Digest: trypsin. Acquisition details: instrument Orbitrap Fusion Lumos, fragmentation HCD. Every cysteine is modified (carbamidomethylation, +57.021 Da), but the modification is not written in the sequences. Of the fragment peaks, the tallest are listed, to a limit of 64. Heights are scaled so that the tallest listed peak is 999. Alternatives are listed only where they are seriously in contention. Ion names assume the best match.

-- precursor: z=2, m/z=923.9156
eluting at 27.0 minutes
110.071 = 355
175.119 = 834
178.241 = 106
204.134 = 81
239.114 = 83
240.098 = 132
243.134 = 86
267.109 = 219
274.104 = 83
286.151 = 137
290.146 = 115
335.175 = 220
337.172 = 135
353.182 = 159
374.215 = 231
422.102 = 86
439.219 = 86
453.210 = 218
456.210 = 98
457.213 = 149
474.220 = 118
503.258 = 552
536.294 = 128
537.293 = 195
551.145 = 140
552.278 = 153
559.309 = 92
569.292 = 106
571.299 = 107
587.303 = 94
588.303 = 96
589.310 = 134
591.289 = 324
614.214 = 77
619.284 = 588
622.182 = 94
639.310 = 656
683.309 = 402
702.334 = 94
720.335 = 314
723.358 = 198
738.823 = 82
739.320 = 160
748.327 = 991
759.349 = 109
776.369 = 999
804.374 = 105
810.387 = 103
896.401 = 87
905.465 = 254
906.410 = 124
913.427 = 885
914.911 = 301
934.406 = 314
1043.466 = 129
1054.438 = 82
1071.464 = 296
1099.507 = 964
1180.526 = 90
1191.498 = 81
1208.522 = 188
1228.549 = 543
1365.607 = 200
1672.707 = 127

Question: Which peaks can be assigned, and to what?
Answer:
| m/z | ion |
|---|---|
| 175.119 | y1+ |
| 290.146 | y2+ |
| 453.210 | y3+ |
| 552.278 | y4+ |
| 639.310 | y5+ |
| 776.369 | y6+ |
| 913.427 | y7+ |
| 457.213 | y7++ |
| 1099.507 | y8+ |
| 1228.549 | y9+ |
| 1365.607 | y10+ |
| 683.309 | y10++ |
| 804.374 | y12++ |
| 240.098 | b2+ |
| 353.182 | b3+ |
| 619.284 | b5+ |
| 748.327 | b6+ |
| 934.406 | b7+ |
| 1071.464 | b8+ |
| 1208.522 | b9+ |
| 1672.707 | b13+ |
| 759.349 | y6-NH3+ |
| 896.401 | y7-NH3+ |
| 738.823 | y11-H2O++ |
| 739.320 | y11-NH3++ |
| 335.175 | b3-H2O+ |
| 1054.438 | b8-NH3+ |
| 1191.498 | b9-NH3+ |
| 591.289 | a5+ |
| 720.335 | a6+ |
| 906.410 | a7+ |
| 1043.466 | a8+ |
| 1180.526 | a9+ |
| 914.911 | prec-H2O++ |
| 239.114 | int EH-CO |
| 243.134 | int LE |
| 267.109 | int EH |
| 110.071 | imm. H |

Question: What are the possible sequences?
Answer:
1. (-17.03)-QQLEHEWHHSVYDR - confident, 99%